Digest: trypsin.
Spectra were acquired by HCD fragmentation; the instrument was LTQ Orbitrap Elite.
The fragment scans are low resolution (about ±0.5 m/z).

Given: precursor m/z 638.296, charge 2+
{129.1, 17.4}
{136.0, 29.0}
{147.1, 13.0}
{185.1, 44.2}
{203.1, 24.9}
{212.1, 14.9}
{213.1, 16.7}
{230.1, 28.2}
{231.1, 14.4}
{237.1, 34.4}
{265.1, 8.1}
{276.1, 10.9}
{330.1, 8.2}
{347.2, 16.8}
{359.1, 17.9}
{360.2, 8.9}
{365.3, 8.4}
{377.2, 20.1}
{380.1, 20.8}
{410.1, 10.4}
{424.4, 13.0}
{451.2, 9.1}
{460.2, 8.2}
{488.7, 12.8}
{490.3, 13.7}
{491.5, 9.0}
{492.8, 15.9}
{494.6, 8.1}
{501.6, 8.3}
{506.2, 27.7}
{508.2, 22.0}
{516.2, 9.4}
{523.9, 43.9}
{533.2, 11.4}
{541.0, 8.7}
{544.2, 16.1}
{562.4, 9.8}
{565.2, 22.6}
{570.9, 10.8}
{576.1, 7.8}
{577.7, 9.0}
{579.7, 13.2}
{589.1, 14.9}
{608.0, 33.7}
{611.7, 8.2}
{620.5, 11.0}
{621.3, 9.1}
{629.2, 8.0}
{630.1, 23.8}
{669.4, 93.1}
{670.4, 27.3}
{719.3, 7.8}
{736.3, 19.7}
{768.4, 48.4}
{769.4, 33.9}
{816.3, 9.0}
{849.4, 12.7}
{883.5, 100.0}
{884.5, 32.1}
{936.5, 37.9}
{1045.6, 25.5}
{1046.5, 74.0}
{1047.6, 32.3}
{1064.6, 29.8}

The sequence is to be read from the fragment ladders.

Since the precursor at m/z 638.296 has charge 2+, its neutral mass is 1274.577 Da.

The y ladder begins at 19.018 (water plus a proton) and is read from the C-terminus:
y2 276.1: +257.1 = maybe A + W, or E + K/Q, or R + T; order not shown
y3 377.2: +101.1 = T
y4 506.2: +129.0 = E
y5 669.4: +163.2 = Y
y6 768.4: +99.0 = V
y7 883.5: +115.1 = D
y8 1046.5: +163.0 = Y
From the last y ion to the whole peptide (MH+): 229.1 = maybe D + N, or K/Q + T; order not shown

The b ions, taken from the N-terminus, build up from a proton (1.007):
b(n) 129.1: +128.1 = maybe K/Q, or A + G; order not shown
b(n) 230.1: +101.0 = T
b(n) 508.2: +278.1 = maybe D + Y, or F + M, or M + M(+15.99); order not shown

Reading, N- to C-terminus: [128.1 Da]TYDVYET[257.1 Da] (unresolved stretches are given as masses).

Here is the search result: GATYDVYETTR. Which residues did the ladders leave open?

GA weighs 128.059, for the gap of 128.1.
TR weighs 257.149, for the gap of 257.1.
Total: 1274.578 Da calculated, 1274.577 Da from the precursor.

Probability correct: 99%
Assignments: 129.1 b2, 136.0 immonium Y, 212.1 b3-H2O, 230.1 b3, 276.1 y2, 365.3 a4, 377.2 y3, 506.2 y4, 508.2 b5, 523.9 y8^2+, 629.2 p-H2O^2+, 669.4 y5, 670.4 y5 isotope, 768.4 y6, 883.5 y7, 884.5 y7 isotope, 1046.5 y8, 1047.6 y8 isotope